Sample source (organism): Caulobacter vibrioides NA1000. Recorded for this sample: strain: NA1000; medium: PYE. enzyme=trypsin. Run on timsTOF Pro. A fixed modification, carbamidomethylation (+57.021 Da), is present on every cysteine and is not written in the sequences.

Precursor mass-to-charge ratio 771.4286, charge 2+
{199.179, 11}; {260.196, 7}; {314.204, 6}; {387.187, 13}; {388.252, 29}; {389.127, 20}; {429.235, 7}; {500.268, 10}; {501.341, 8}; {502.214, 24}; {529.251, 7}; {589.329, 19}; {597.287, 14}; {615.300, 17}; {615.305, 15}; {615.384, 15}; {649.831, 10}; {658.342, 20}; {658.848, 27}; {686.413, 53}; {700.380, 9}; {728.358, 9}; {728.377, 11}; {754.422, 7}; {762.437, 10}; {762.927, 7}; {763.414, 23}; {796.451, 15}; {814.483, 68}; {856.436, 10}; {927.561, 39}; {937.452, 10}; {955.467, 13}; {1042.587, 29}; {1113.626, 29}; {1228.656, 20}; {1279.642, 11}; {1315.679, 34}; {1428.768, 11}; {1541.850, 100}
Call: LLSDADIQANIAGIK
How sure: confident, 99%
Molecular formula: C67H116N18O23
Monoisotopic mass: 1540.8461 Da
Precursor error: -2.2 ppm
Share of listed intensity explained: 80%
Bonds covered: 12 of 14
Organism: Caulobacter vibrioides
Neutral mass: 1540.843 Da
Order not fixed by the main ion series: A12-G13, I14-K15
Ion assignments: a_2+ 199.179; y_2+ 260.196; b_3+ 314.204; internal LSDA 387.187; y_4+ 388.252; internal SDAD 389.127; b_4+ 429.235; b_5+ 500.268; y_5+ 501.341; b_6-H2O+ 597.287; b_6+ 615.300; y_6+ 615.384; y_13-NH3++ 649.831; y_13++ 658.342; y_13++ isotope 658.848; y_7+ 686.413; b_7+ 728.377; parent-H2O++ 762.437; parent-NH3++ 762.927; y_8+ 814.483; b_8+ 856.436; y_9+ 927.561; y_10+ 1042.587; y_11+ 1113.626; y_12+ 1228.656; y_13+ 1315.679; y_14+ 1428.768; parent+ 1541.850